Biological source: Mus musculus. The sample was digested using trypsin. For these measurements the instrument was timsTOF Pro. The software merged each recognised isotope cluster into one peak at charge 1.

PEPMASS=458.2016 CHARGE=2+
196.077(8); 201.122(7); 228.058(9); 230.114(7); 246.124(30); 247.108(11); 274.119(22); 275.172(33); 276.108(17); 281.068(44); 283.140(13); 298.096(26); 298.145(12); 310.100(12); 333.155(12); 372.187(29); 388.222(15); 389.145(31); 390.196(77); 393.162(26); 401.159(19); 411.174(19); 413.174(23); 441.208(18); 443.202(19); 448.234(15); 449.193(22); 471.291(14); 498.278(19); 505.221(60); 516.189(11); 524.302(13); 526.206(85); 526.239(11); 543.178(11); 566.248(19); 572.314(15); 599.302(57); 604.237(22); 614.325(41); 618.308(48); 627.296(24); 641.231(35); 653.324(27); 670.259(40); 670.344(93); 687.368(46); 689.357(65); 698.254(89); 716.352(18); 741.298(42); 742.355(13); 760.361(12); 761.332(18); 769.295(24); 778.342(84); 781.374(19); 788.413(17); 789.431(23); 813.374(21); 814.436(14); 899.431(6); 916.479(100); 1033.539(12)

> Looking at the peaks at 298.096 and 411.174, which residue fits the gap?
A residue mass of 113.084, that of leucine or isoleucine (L/I), matches the observed gap of 113.078.

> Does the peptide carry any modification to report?
Yes. Modification entry: carbamidomethylation on C2 and deamidation on N5.

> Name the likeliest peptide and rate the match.
* HC[Carbamidomethyl]LDN[Deamidated]GAK (confident)

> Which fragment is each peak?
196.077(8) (n/a); 201.122(7) (y2-NH3); 228.058(9) (n/a); 230.114(7) (n/a); 246.124(30) (n/a); 247.108(11) (n/a); 274.119(22) (n/a); 275.172(33) (y3); 276.108(17) (n/a); 281.068(44) (n/a); 283.140(13) (n/a); 298.096(26) (b2); 298.145(12) (n/a); 310.100(12) (n/a); 333.155(12) (n/a); 372.187(29) (y4-H2O); 388.222(15) (n/a); 389.145(31) (int. C[Carbamidomethyl]LD); 390.196(77) (y4); 393.162(26) (n/a); 401.159(19) (n/a); 411.174(19) (b3); 413.174(23) (n/a); 441.208(18) (n/a); 443.202(19) (n/a); 448.234(15) (n/a); 449.193(22) (prec-H2O(2+)); 471.291(14) (n/a); 498.278(19) (n/a); 505.221(60) (y5); 516.189(11) (n/a); 524.302(13) (n/a); 526.206(85) (b4); 526.239(11) (n/a); 543.178(11) (n/a); 566.248(19) (n/a); 572.314(15) (n/a); 599.302(57) (n/a); 604.237(22) (n/a); 614.325(41) (n/a); 618.308(48) (y6); 627.296(24) (n/a); 641.231(35) (b5); 653.324(27) (n/a); 670.259(40) (a6); 670.344(93) (n/a); 687.368(46) (n/a); 689.357(65) (n/a); 698.254(89) (b6); 716.352(18) (n/a); 741.298(42) (a7); 742.355(13) (n/a); 760.361(12) (n/a); 761.332(18) (n/a); 769.295(24) (b7); 778.342(84) (y7); 781.374(19) (n/a); 788.413(17) (n/a); 789.431(23) (n/a); 813.374(21) (n/a); 814.436(14) (n/a); 899.431(6) (n/a); 916.479(100) (n/a); 1033.539(12) (n/a)